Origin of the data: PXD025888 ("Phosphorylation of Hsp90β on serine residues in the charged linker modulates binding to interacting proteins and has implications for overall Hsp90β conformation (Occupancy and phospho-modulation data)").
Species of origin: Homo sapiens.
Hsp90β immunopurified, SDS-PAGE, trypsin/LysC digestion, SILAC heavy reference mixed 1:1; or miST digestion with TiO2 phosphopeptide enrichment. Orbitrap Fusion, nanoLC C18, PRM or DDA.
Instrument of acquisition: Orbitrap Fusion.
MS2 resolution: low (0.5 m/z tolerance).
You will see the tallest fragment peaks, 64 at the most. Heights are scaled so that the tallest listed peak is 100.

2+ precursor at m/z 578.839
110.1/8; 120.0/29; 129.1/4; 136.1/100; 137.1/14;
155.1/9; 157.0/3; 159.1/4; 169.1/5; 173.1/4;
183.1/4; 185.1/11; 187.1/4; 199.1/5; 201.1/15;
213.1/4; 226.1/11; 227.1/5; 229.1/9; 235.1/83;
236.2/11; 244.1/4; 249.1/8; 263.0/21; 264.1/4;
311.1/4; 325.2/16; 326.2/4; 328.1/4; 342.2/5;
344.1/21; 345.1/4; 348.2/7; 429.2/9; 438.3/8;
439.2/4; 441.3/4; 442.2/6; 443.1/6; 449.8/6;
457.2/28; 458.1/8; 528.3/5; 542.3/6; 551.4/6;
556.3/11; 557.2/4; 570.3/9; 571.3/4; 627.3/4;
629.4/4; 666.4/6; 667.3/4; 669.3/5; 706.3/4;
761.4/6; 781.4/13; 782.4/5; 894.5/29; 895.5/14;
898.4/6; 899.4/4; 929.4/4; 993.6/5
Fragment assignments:
* 155.1 = y1
* 226.1 = y2
* 325.2 = y3
* 438.3 = y4
* 551.4 = y5
* 666.4 = y6
* 781.4 = y7
* 894.5 = y8
* 993.6 = y9
* 263.0 = b2
* 235.1 = a2
* 348.2 = a3
* 782.4 = y7 isotope
* 895.5 = y8 isotope
Candidates: {"YVLDDLIVAK[Label:13C(6)15N(2)]": "99%"}
Modified residues: a heavy SILAC label on K10; Monoisotopic mass: 1155.6631 Da; Bonds covered: 9 of 9; From protein: Exocyst complex component 3 (EXOC3, O60645); Protein positions: 285-294; Taxon: Homo sapiens; Observed mass: 1155.663 Da; Order taken from the database: none